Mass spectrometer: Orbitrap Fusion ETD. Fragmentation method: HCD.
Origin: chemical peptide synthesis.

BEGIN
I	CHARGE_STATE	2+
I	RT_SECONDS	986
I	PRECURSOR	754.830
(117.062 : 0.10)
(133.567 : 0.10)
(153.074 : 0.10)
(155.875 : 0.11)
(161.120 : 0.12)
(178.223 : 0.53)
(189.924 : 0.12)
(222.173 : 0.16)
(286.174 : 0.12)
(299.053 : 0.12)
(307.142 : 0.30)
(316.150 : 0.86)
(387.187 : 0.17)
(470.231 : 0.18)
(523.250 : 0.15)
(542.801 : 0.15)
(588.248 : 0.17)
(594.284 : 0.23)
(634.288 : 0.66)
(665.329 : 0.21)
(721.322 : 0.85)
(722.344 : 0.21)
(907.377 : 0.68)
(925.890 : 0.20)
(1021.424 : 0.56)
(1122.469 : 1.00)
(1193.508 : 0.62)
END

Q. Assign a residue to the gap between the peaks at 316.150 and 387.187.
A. The gap equals 71.037 and corresponds to alanine (A), which has a residue mass of 71.037.

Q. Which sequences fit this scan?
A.
* SDIATNGESPTEC[Carbamidomethyl]K, probability 0.99

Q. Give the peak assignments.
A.
307.14,y2
634.29,y5
721.32,y6
907.38,y8
1021.42,y9
1122.47,y10
1193.51,y11
316.15,b3
387.19,b4
588.25,y11-H2O++
470.23,b5-H2O
286.17,int(IAT)

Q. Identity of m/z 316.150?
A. Ion b3 is the peak at m/z 316.150: the first 3 residues (SDI), charge 1+.

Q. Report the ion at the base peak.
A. m/z 1122.469: y10, the last 10 residues (TNGESPTECK), charge 1+.